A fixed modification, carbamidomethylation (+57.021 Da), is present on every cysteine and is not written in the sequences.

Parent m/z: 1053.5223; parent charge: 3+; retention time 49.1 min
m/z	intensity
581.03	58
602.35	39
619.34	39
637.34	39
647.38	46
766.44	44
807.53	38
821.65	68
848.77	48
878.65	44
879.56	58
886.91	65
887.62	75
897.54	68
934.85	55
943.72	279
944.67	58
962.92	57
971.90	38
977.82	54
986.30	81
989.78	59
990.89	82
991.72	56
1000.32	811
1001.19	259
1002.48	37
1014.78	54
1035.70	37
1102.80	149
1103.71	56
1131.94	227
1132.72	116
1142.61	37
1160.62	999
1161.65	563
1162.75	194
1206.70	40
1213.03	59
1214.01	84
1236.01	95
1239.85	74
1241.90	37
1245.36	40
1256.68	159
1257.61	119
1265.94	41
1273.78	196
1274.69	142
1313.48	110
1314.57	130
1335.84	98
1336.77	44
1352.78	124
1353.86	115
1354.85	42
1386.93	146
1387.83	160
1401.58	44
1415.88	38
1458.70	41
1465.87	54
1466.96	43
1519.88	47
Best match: GEEAFISYPHSPVKVMIIPTDEEVMIAR (90%)
Mods: none; Elemental formula: C142H224N34O43S2; Theoretical neutral mass: 3157.5828 Da; Precursor mass error: -11.9 ppm; Bond coverage: 7 of 27; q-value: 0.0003; Protein match: Acetate kinase (ackA, P37877); Residues: 361-388; Organism: Bacillus subtilis; Neutral mass: 3157.545 Da
Marked peaks: 1160.62 is y10, 581.03 is y10^2, 1273.78 is y11, 1014.78 is y18^2, 1131.94 is y20^2, 1313.48 is y23^2, 647.38 is b6, 897.54 is b8, 821.65 is b15^2, 943.72 is b17^2, 1000.32 is b18^2, 1142.61 is y10-H2O, 879.56 is b8-H2O, 1256.68 is y22^2 or y11-NH3, 1386.93 is y12 or y24^2, 1161.65 is y10 isotope, 1274.69 is y11 isotope

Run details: The biological source of the sample is Bacillus subtilis subsp. subtilis str. 168. Conditions of this sample: strain: 168 trp+; material: cells (intracellular proteins); extract: Arg-C digest; method: LTQ Orbitrap Elite, CID. Fragmentation used: CID. MS2 resolution: low (0.5 m/z tolerance).